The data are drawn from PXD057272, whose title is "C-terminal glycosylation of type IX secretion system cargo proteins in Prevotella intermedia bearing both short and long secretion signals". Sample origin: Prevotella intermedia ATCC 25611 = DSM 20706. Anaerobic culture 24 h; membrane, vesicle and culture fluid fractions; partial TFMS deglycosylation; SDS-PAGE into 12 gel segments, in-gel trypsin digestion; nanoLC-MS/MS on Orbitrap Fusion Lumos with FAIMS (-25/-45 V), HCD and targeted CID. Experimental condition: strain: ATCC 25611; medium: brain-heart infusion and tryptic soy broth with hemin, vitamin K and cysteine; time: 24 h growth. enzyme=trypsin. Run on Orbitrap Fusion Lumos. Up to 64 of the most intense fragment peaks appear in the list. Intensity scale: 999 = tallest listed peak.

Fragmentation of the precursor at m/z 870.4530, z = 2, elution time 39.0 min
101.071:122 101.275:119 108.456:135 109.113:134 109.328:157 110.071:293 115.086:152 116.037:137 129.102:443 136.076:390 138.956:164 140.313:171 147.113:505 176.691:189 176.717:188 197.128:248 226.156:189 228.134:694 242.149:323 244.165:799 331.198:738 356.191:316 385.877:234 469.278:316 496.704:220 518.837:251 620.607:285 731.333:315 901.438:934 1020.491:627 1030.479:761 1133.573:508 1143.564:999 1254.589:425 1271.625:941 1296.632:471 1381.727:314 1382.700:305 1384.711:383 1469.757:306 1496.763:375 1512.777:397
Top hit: GAVQLQIEGIRPSENE, 90%
Modified residues: none
Molecular formula: C73H122N22O27
Theoretical neutral mass: 1738.8850 Da
Error: +3.7 ppm
Bond coverage: 7 of 15
Residues the ladder does not order: G1-V3, G9-I10, R11-E16
Assigned peaks:
101.071 122 a2
101.275 119 ?
108.456 135 ?
109.113 134 ?
109.328 157 ?
110.071 293 ?
115.086 152 ?
116.037 137 ?
129.102 443 ?
136.076 390 ?
138.956 164 ?
140.313 171 ?
147.113 505 ?
176.691 189 ?
176.717 188 ?
197.128 248 ?
226.156 189 ?
228.134 694 b3
242.149 323 internal-QL
244.165 799 ?
331.198 738 ?
356.191 316 b4
385.877 234 ?
469.278 316 b5
496.704 220 ?
518.837 251 ?
620.607 285 ?
731.333 315 y6
901.438 934 y8
1020.491 627 ?
1030.479 761 y9
1133.573 508 ?
1143.564 999 y10
1254.589 425 y11-NH3
1271.625 941 y11
1296.632 471 ?
1381.727 314 ?
1382.700 305 ?
1384.711 383 y12
1469.757 306 ?
1496.763 375 ?
1512.777 397 y13
Probably co-isolated: RVSWYAEQLYISPK, charge 2, m/z 870.46; its peaks: 147.113 [y1]; 244.165 [y2]; 331.198 [y3]; 1020.491 [b8]; 1133.573 [b9]; 1296.632 [b10]; 1496.763 [b12]